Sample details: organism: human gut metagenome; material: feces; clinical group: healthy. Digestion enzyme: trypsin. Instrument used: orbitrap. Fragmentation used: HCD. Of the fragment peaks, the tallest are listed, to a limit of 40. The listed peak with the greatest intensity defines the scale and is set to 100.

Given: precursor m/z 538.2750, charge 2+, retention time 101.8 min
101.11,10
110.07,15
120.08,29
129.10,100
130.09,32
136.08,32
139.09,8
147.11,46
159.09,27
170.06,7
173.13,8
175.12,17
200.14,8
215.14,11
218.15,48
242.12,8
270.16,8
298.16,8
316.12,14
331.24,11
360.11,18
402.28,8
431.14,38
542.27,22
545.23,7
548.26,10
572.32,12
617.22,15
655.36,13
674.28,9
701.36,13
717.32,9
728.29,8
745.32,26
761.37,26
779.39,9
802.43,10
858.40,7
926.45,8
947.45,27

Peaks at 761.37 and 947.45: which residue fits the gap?
The match is tryptophan (W): gap 186.08, residue mass 186.08.

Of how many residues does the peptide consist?
The peptide has 9 residues.

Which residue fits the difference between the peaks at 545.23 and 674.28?
The residue matching the gap of 129.05 is glutamate (E), residue mass 129.04.

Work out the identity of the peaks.
147.11 [y1], 218.15 [y2], 331.24 [y3], 402.28 [y4], 761.37 [y7], 947.45 [y8], 545.23 [b4], 674.28 [b5], 745.32 [b6], 858.40 [b7], 129.10 [y1-H2O], 130.09 [y1-NH3], 200.14 [y2-H2O], 298.16 [b2-NH3], 728.29 [b6-NH3], 101.11 [a1], 717.32 [a6], 316.12 [int(DEA)], 360.11 [int(DDE)], 431.14 [int(DDEA)], 159.09 [imm W]

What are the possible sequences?
1. KWDDEAIAK	firm, 99%
Probably mixed in: RGGGYGTSAFITHER, 3+, precursor 536.94. Ions: 175.12 [y1], 542.27 [y4], 548.26 [b6], 655.36 [y5], 802.43 [y6]